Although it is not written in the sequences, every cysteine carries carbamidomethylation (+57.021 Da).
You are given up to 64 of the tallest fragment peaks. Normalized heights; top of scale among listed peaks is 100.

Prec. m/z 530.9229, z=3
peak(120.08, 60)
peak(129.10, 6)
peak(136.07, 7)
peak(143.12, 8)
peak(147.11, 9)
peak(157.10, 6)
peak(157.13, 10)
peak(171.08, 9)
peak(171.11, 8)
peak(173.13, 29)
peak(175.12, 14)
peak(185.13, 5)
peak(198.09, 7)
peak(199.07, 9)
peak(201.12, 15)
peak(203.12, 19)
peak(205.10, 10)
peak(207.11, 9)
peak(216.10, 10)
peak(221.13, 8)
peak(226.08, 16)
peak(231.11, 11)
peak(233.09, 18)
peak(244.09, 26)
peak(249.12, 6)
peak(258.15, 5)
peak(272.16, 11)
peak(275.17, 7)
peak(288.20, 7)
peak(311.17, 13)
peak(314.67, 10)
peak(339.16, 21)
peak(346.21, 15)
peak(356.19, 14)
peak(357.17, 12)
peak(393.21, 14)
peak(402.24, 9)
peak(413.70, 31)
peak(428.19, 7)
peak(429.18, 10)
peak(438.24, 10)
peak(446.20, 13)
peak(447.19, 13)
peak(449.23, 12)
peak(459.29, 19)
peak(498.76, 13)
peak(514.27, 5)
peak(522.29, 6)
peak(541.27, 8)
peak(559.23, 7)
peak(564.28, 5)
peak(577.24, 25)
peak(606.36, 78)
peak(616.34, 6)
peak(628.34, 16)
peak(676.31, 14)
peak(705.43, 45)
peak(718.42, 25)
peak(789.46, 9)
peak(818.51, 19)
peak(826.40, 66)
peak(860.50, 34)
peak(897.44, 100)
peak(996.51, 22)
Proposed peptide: QSFTMVADT(-18.01)PENLR
Conf.: 75%
Next best: QSFTMVAD(-18.01)TPENLR, 15%
These differ only in where the modification sits.
Protein match: LIM and SH3 domain protein 1 (LASP1, Q14847)
Residues: 60-73
Species: Homo sapiens
Neutral mass: 1589.747 Da
Fragment annotation (top candidate):
peak(120.08, 60) immonium F
peak(129.10, 6) none
peak(136.07, 7) none
peak(143.12, 8) VA-CO internal
peak(147.11, 9) none
peak(157.10, 6) none
peak(157.13, 10) none
peak(171.08, 9) none
peak(171.11, 8) VA internal
peak(173.13, 29) none
peak(175.12, 14) y1+
peak(185.13, 5) none
peak(198.09, 7) b2-H2O+
peak(199.07, 9) b2-NH3+
peak(201.12, 15) none
peak(203.12, 19) MV-CO internal
peak(205.10, 10) TM-CO internal
peak(207.11, 9) none
peak(216.10, 10) b2+
peak(221.13, 8) FT-CO internal
peak(226.08, 16) EN-H2O internal
peak(231.11, 11) MV internal
peak(233.09, 18) TM internal
peak(244.09, 26) EN internal
peak(249.12, 6) FT internal
peak(258.15, 5) none
peak(272.16, 11) none
peak(275.17, 7) none
peak(288.20, 7) y2+
peak(311.17, 13) none
peak(314.67, 10) y5++
peak(339.16, 21) ENL-H2O internal
peak(346.21, 15) none
peak(356.19, 14) y6++
peak(357.17, 12) ENL internal
peak(393.21, 14) none
peak(402.24, 9) y3+
peak(413.70, 31) y7++
peak(428.19, 7) none
peak(429.18, 10) none
peak(438.24, 10) none
peak(446.20, 13) b4-H2O+
peak(447.19, 13) b4-NH3+
peak(449.23, 12) y8++
peak(459.29, 19) none
peak(498.76, 13) y9++
peak(514.27, 5) none
peak(522.29, 6) none
peak(541.27, 8) none
peak(559.23, 7) none
peak(564.28, 5) y10++
peak(577.24, 25) b5-H2O+
peak(606.36, 78) none
peak(616.34, 6) none
peak(628.34, 16) y5+
peak(676.31, 14) b6-H2O+
peak(705.43, 45) none
peak(718.42, 25) none
peak(789.46, 9) none
peak(818.51, 19) none
peak(826.40, 66) y7+
peak(860.50, 34) none
peak(897.44, 100) y8+
peak(996.51, 22) y9+

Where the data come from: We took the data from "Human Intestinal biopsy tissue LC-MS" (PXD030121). The sample under study is from Homo sapiens. Conditions of this sample: material: colon biopsy tissue; clinical group: severe ulcerative colitis; treatment: none (no infliximab history). Peptides were produced with trypsin as the protease. MS/MS on Orbitrap Exploris 480, fragmentation by HCD.